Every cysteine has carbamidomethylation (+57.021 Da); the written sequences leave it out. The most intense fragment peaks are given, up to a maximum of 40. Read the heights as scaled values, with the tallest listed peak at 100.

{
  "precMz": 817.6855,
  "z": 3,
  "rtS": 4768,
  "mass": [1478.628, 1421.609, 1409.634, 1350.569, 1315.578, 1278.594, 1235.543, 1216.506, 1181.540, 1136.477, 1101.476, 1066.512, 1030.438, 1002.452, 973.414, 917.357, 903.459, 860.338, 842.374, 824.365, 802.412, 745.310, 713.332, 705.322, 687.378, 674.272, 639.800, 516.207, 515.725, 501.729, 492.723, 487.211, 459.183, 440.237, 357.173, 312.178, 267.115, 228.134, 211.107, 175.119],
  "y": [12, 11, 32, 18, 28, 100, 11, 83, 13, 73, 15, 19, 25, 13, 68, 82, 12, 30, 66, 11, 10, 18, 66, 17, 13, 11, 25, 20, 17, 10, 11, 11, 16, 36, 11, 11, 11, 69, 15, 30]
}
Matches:
#1 DREDGTADGIADVYMEGTDQHR (very strong)
Formula: C98H151N31O41S; Theoretical neutral mass: 2450.0404 Da; Error: -2.4 ppm; Explained intensity: 69%; Cleavages seen: 15 of 21; Residues whose order the peaks leave open: D1-D4, G5-T6, G17-D19
Peak labels:
* 175.119 = y1
* 312.178 = y2
* 357.173 = y6^2+
* 440.237 = y3
* 459.183 = b9^2+
* 487.211 = y8^2+
* 515.725 = b10^2+
* 516.207 = b4
* 674.272 = b6
* 713.332 = y6
* 745.310 = b7
* 824.365 = y7-H2O
* 842.374 = y7
* 860.338 = b8
* 917.357 = b9
* 973.414 = y8
* 1002.452 = a10
* 1030.438 = b10
* 1101.476 = b11
* 1136.477 = y9
* 1216.506 = b12
* 1235.543 = y10
* 1315.578 = b13
* 1350.569 = y11
* 1421.609 = y12
* 1478.628 = b14

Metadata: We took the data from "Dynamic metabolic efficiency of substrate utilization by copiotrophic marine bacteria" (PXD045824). Species listed for the study: Alteromonas macleodii and Ruegeria pomeroyi DSS-3. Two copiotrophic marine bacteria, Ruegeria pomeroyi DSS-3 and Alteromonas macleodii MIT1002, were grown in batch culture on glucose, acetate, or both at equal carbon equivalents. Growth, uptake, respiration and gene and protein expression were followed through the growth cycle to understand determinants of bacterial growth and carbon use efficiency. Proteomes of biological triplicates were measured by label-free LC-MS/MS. Conditions of this sample: strain: DSS-3; material: cells; medium: acetate. Peptides were generated by digestion with trypsin. The instrument was Orbitrap Fusion.